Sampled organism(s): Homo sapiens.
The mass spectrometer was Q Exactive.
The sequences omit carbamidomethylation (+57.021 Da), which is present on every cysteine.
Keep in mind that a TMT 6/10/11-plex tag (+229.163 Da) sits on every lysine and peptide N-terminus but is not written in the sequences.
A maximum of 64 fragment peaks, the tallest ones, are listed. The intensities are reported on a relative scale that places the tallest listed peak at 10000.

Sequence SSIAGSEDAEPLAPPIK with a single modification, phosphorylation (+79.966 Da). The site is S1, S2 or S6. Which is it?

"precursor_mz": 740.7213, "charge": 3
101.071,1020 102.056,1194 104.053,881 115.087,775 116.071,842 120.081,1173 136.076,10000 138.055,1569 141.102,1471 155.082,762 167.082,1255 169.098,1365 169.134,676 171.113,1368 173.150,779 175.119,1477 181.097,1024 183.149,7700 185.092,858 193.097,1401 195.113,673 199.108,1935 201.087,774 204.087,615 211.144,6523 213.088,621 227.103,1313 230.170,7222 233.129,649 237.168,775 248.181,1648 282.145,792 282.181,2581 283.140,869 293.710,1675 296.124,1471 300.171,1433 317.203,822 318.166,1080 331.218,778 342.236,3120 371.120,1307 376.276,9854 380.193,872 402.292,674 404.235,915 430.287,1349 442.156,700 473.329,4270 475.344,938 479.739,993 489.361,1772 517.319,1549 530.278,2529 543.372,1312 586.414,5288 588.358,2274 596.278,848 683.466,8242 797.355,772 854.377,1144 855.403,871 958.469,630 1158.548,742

The signal assigned to b2 at 404.235, b3 at 517.319 and b4 at 588.358 is compatible with S6 and not with S2. b2 at 404.235, b3 at 517.319 and b4 at 588.358 can be matched with the modification on S6, but not with it on S1. Assigned site S6: SSIAGS[+79.9663]EDAEPLAPPIK.

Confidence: 0.99
Explained peaks:
- 376.276: y1
- 489.361: y2
- 586.414: y3
- 293.710: y3++
- 683.466: y4
- 342.236: y4++
- 317.203: b1
- 404.235: b2
- 517.319: b3
- 588.358: b4
- 958.469: b8-H3PO4
- 1158.548: b10-H3PO4
- 282.181: int PLA
- 102.056: immonium E
- 230.170: whole tag